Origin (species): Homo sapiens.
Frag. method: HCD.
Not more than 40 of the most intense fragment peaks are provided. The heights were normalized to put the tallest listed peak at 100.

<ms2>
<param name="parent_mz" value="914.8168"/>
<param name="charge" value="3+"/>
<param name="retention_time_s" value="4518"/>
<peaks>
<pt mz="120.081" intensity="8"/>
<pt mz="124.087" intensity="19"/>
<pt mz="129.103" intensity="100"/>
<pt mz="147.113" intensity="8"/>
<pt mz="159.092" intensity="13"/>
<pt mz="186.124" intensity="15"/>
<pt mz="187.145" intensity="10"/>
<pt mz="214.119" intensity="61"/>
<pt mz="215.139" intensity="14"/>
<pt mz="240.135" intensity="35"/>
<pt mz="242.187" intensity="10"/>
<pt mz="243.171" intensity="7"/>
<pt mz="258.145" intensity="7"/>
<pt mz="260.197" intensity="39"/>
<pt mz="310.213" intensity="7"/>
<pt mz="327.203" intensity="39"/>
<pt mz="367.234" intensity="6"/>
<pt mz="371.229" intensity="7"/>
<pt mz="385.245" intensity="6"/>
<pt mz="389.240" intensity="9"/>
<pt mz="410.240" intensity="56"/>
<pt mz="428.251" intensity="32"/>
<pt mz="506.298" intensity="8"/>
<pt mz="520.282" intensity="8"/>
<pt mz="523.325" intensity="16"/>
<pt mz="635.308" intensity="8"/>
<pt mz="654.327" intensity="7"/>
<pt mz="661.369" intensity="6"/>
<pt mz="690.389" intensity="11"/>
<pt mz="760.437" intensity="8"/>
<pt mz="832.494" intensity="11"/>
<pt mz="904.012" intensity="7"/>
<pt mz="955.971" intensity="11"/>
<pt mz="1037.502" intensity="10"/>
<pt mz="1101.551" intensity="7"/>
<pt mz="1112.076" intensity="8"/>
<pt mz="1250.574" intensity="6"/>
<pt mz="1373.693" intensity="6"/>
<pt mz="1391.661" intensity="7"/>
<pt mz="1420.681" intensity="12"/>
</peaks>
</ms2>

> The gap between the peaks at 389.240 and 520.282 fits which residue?
The residue mass of methionine (M) is 131.040, which matches the gap of 131.042.

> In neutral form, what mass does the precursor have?
2741.429 Da. Working: subtract the proton mass 1.00728 from the m/z, then multiply by 3.

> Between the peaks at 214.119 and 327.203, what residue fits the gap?
The spacing of 113.084 matches leucine or isoleucine (L/I), whose residue mass is 113.084.

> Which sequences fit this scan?
(carb)-GILTLKYPIEHGIITNWDDMEKI
Reliability: 0.99
Next best: n/a

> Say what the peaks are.
214.119 (b2) | 410.240 (b4-H2O) | 260.197 (y2) | 327.203 (b3) | 240.135 (int EK-H2O) | 428.251 (b4) | 523.325 (b5-H2O) | 186.124 (a2) | 215.139 (int LT) | 159.092 (imm. W) | 832.494 (b7) | 955.971 (y16^2) | 242.187 (y2-H2O) | 187.145 (int LT-CO) | 1037.502 (y17^2) | 389.240 (y3) | 520.282 (y4) | 635.308 (y5) | 1112.076 (b19^2) | 506.298 (int TLKY) | 371.229 (y3-H2O) | 243.171 (y2-NH3) | 904.012 (b16^2) | 1101.551 (y18^2) | 258.145 (int EK) | 385.245 (int GIIT)

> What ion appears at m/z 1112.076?
m/z 1112.076: b19^2, the first 19 residues (GILTLKYPIEHGIITNWDD), charge 2+.

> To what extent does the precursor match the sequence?
Expected m/z 914.8106; deviation +6.8 ppm.